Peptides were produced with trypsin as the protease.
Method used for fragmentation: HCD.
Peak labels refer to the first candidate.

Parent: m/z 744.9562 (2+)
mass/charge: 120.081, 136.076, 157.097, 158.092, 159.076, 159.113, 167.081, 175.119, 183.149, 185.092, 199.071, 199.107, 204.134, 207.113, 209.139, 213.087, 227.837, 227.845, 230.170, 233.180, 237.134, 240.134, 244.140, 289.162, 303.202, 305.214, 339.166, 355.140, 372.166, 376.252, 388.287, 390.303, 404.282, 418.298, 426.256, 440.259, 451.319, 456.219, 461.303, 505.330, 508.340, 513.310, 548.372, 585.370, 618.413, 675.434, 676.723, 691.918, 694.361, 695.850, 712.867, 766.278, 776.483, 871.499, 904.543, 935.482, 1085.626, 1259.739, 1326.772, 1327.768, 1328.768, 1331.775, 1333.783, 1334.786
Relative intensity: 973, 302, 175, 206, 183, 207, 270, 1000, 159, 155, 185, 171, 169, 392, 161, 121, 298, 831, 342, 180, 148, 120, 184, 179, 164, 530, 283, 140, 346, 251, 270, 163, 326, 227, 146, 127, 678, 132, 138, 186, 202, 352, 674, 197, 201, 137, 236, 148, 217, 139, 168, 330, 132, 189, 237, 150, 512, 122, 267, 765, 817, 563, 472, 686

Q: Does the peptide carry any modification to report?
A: Yes. Present: a TMTpro tag on the N-terminus.

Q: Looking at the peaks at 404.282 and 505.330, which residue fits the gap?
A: The interval measures 101.048 and matches threonine (T), residue mass 101.048.

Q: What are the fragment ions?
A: 175.119 = y1 | 585.370 = y5 | 871.499 = y8 | 1085.626 = y10 | 404.282 = b1 | 505.330 = b2 | 618.413 = b3 | 675.434 = b4 | 776.483 = b5 | 904.543 = b6 | 158.092 = y1-NH3 | 305.214 = tag ion

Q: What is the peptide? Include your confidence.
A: (+304.21)-VTLGTQPTVLR (prob. 0.99)

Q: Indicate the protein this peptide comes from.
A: DNA damage-binding protein 1 (DDB1, Q16531), residues 629 to 639.

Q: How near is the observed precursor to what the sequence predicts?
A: The m/z should be 744.9571 in theory, so the error is -1.2 ppm.